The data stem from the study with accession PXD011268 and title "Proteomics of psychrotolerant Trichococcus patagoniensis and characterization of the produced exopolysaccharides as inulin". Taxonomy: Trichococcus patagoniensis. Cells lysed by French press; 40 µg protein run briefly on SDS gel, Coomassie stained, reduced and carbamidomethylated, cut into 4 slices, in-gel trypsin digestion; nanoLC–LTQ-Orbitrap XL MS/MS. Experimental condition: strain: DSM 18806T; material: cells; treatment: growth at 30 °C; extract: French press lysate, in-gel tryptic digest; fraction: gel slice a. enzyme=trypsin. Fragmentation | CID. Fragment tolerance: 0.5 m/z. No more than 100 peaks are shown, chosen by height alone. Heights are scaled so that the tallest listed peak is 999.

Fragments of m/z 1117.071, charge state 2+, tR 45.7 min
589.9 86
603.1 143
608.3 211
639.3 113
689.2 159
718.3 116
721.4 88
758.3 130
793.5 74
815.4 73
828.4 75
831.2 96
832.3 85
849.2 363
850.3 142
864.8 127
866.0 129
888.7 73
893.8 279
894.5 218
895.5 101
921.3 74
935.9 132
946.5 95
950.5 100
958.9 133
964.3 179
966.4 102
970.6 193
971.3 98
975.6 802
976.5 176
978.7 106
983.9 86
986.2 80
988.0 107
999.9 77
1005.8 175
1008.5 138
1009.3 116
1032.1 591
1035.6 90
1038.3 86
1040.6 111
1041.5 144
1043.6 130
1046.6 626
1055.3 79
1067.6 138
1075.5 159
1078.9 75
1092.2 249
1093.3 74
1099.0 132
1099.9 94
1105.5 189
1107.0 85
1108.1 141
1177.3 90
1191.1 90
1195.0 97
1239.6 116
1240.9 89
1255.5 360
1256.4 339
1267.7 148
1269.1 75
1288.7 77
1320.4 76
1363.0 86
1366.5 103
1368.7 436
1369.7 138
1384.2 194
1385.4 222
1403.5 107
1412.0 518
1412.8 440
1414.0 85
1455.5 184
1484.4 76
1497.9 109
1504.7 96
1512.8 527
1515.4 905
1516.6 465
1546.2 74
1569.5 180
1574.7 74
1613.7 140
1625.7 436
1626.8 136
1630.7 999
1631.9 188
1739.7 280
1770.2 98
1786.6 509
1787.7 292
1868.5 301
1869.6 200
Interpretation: VALYGVDFLM(diox)QDKLNEFAK, highly likely, 90%
Modified residues: dioxidation on M10
Elemental formula: C102H157N23O31S
Explained intensity: 46%
Backbone bonds with an ion: 13 of 18
Protein: Formate acetyltransferase (C8U37_10827, A0A2T5IKY9)
Protein positions: 177-195
Taxon: Trichococcus patagoniensis
Measured neutral mass: 2232.127 Da
Order not fixed by the main ion series: G5-V6, M10-Q11, E16-K19
Peak labels: 608.3 (y5); 721.4 (y6); 849.2 (y7); 964.3 (y8); 1255.5 (y10); 1368.7 (y11); 1515.4 (y12); 758.3 (y12^2); 1630.7 (y13); 1786.6 (y15); 893.8 (y15^2); 975.6 (y16^2); 1032.1 (y17^2); 1067.6 (y18^2); 603.1 (b6); 718.3 (b7); 1625.7 (b14); 1739.7 (b15); 1366.5 (b12-H2O); 1108.1 (precursor-H2O^2); 850.3 (y7 iso1); 1256.4 (y10 iso1); 1369.7 (y11 iso1); 1516.6 (y12 iso1); 1626.8 (b14 iso1); 1631.9 (y13 iso1); 1787.7 (y15 iso1)